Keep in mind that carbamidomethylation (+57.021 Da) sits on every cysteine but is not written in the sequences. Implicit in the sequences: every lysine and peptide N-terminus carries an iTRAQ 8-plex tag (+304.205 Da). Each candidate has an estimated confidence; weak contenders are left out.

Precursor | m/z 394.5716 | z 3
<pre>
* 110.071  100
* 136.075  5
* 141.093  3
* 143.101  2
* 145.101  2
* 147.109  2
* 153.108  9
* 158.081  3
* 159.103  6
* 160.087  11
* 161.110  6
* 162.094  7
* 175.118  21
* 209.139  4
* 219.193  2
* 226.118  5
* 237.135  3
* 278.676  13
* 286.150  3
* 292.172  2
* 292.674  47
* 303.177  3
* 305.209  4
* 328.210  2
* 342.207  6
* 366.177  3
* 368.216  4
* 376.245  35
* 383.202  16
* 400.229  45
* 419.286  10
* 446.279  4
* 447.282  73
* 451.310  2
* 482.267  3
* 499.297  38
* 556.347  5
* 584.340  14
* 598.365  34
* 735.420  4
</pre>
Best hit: AAHVVPQR [secure]
Elemental formula: C45[13C]7H88N17[15N]O13
Error: -4.5 ppm
Cleavages seen: 7 of 7
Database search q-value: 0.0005
Source protein: Diphosphomevalonate decarboxylase (PTTT1_LOCUS6093, A0A8J9SP24)
Residues: 245-252
Species: Phaeodactylum tricornutum
Residues whose order the peaks leave open: none
Ion assignments: 110.071 -> imm(H); 447.282 -> b2; 292.674 -> b3++; 400.229 -> y3; 499.297 -> y4; 376.245 -> b1; 598.365 -> y5; 175.118 -> y1; 383.202 -> y3-NH3; 584.340 -> b3; 419.286 -> a2; 342.207 -> b4++; 226.118 -> int(PQ); 556.347 -> a3; 368.216 -> y6++; 735.420 -> y6; 305.209 -> cleaved tag; 209.139 -> int(HV-CO); 286.150 -> y2-NH3; 237.135 -> int(HV); 303.177 -> y2; 482.267 -> y4-NH3

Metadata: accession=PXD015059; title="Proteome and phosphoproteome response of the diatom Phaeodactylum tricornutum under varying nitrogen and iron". Sample organism: Phaeodactylum tricornutum. Trypsin digestion, iTRAQ 8-plex labelling, fractionation, IMAC phosphopeptide enrichment for phospho runs, LC-MS/MS on LTQ Orbitrap Velos or Velos Pro. Conditions of this sample: material: cells. Protease for the digest: trypsin. Data acquired on LTQ Orbitrap Velos.